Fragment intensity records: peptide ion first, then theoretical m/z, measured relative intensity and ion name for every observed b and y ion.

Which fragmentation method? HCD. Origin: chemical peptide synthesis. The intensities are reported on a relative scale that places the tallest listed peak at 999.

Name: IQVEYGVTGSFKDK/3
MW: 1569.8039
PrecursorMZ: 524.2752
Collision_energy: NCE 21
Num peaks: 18
147.113 29 y1
242.150 320 b2
341.218 36 b3
391.706 71 y7++
441.240 11 y8++
469.751 27 y9++
470.261 13 b4
551.282 77 y10++
615.804 164 y11++
624.335 10 y5
665.338 999 y12++
681.357 51 y6
690.346 68 b6
729.367 260 y13++
782.404 75 y7
789.414 29 b7
938.494 12 y9
1101.557 14 y10

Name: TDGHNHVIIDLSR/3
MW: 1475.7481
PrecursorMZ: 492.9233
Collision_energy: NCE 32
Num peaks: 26
175.119 386 y1
217.082 125 b2
262.151 51 y2
274.103 14 b3
302.177 24 y5++
331.636 390 b6++
375.235 511 y3
381.170 444 b7++
437.712 117 b8++
476.782 17 y8++
490.262 591 y4
525.205 66 b5
533.804 65 y9++
551.767 39 b10++
602.333 61 y10++
603.346 999 y5
630.844 244 y11++
662.264 591 b6
688.357 168 y12++
716.430 838 y6
761.333 178 b7
815.499 139 y7
874.417 41 b8
952.557 59 y8
1066.600 27 y9
1102.528 8 b10

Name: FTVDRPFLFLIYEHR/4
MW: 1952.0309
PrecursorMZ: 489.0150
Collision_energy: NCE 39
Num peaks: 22
156.593 36 y2++
175.119 434 y1
249.123 81 b2
302.646 87 y4++
312.178 648 y2
358.690 29 b6++
359.188 31 y5++
441.220 291 y3
488.766 42 b8++
604.284 999 y4
619.320 47 b5
716.373 138 b6
717.368 642 y5
745.917 18 y11++
803.430 46 y12++
830.452 321 y6
863.441 74 b7
976.525 336 b8
977.520 227 y7
1090.604 30 y8
1123.594 121 b9
1236.678 18 b10

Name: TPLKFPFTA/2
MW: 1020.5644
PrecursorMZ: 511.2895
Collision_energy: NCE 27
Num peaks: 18
191.103 741 y2
199.108 255 b2
312.192 111 b3
338.171 34 y3
342.708 163 b6++
416.242 195 b7++
435.224 161 y4
440.287 119 b4
460.766 999 y8++
466.766 292 b8++
582.292 124 y5
587.355 226 b5
684.408 77 b6
710.387 228 y6
823.471 405 y7
831.476 494 b7
920.524 104 y8
932.524 58 b8

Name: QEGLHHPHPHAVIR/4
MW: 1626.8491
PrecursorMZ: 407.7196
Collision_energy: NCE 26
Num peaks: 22
175.119 117 y1
229.658 46 y4++
288.203 245 y2
298.187 311 y5++
309.515 289 y8+++
346.714 999 y6++
355.202 226 y9+++
387.271 340 y3
400.888 369 y10+++
415.243 130 y7++
438.583 48 y11+++
457.590 485 y12+++
458.309 695 y4
463.770 459 y8++
500.604 125 y13+++
532.299 206 y9++
565.273 39 b5
595.367 193 y5
600.828 44 y10++
692.420 791 y6
829.479 59 y7
926.532 60 y8

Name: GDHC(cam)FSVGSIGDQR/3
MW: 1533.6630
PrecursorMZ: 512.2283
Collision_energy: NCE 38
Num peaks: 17
173.056 25 b2
175.119 191 y1
238.117 25 y4++
294.659 25 y5++
303.178 999 y2
310.115 125 b3
418.204 57 y3
470.145 165 b4
475.226 730 y4
588.310 149 y5
617.214 73 b5
675.342 117 y6
704.246 111 b6
732.363 310 y7
803.314 28 b7
860.336 37 b8
947.368 29 b9

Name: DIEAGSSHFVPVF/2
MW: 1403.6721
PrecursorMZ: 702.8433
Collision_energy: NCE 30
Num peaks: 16
166.086 498 y1
229.118 308 b2
265.155 130 y2
358.161 150 b3
362.207 868 y3
399.175 30 b8++
429.198 42 b4
522.243 27 b10++
570.770 49 b11++
797.342 260 b8
944.411 559 b9
976.489 52 y9
1043.479 999 b10
1047.526 76 y10
1176.568 37 y11
1239.600 96 b12

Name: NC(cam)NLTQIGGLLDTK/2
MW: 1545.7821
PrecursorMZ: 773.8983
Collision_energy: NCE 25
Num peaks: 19
147.113 132 y1
248.160 272 y2
275.081 755 b2
363.187 358 y3
389.124 398 b3
476.271 202 y4
502.208 434 b4
603.255 170 b5
646.377 229 y6
703.398 999 y7
716.877 103 y13++
731.314 87 b6
816.483 475 y8
844.398 204 b7
944.541 377 y9
1045.589 833 y10
1071.525 128 b10
1158.673 346 y11
1272.716 508 y12

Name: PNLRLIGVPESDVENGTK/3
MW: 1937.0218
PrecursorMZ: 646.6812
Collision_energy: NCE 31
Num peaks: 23
147.113 113 y1
212.103 34 b2
297.690 20 b5++
305.182 22 y3
354.232 21 b6++
382.742 75 b7++
419.225 39 y4
432.277 33 b8++
480.803 35 b9++
481.288 22 b4
538.249 599 y10++
548.267 54 y5
594.372 18 b5
646.354 511 b12++
647.336 999 y6
762.363 60 y7
764.478 271 b7
849.395 241 y8
863.546 431 b8
863.970 19 y16++
920.992 20 y17++
978.437 110 y9
1075.490 211 y10

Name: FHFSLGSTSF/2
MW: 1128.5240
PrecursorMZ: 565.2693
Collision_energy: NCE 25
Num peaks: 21
166.086 999 y1
253.118 934 y2
285.135 167 b2
345.174 16 b6++
354.166 105 y3
388.690 34 b7++
432.203 108 b3
439.214 27 b8++
441.198 24 y4
482.730 35 b9++
498.219 40 y5
519.235 82 b4
611.304 33 y6
632.319 152 b5
689.341 258 b6
698.336 9 y7
776.373 279 b7
845.404 20 y8
877.420 399 b8
964.452 400 b9
982.463 23 y9

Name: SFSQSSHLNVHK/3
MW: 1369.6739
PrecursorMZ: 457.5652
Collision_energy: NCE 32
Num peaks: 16
147.113 402 y1
235.108 531 b2
284.172 441 y2
322.140 36 b3
374.217 151 y6++
383.240 109 y3
417.733 112 y7++
461.249 349 y8++
497.283 289 y4
525.278 82 y9++
568.794 999 y10++
610.367 325 y5
642.328 71 y11++
747.426 215 y6
834.458 187 y7
921.490 484 y8

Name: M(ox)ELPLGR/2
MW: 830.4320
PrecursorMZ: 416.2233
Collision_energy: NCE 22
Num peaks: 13
175.119 11 y1
221.642 73 y4++
232.140 36 y2
277.085 320 b2
278.184 20 y5++
345.224 19 y3
390.169 366 b3
442.277 999 y4
487.222 4 b4
555.361 313 y5
600.306 4 b5
657.328 1 b6
684.404 65 y6

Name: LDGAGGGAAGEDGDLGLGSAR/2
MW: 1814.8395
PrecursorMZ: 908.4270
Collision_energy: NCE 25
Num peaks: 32
175.119 107 y1
229.118 61 b2
246.156 65 y2
286.140 194 b3
333.188 69 y3
357.177 98 b4
390.210 351 y4
414.198 48 b5
471.220 73 b6
503.294 55 y5
528.241 75 b7
560.315 295 y6
599.278 231 b8
670.315 185 b9
673.399 205 y7
727.337 64 b10
730.342 224 y17++
765.861 108 y18++
794.372 312 y19++
845.448 318 y9
851.885 92 y20++
856.380 111 b11
960.474 293 y10
971.406 123 b12
1089.517 159 y11
1143.455 75 b14
1146.539 999 y12
1217.576 656 y13
1288.613 260 y14
1345.634 255 y15
1402.656 231 y16
1459.677 301 y17

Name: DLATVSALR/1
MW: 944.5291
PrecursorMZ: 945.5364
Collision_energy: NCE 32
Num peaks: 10
175.119 674 y1
229.118 90 b2
300.155 191 b3
359.240 51 y3
401.203 183 b4
446.272 65 y4
500.271 64 b5
545.341 62 y5
717.425 54 y7
830.509 999 y8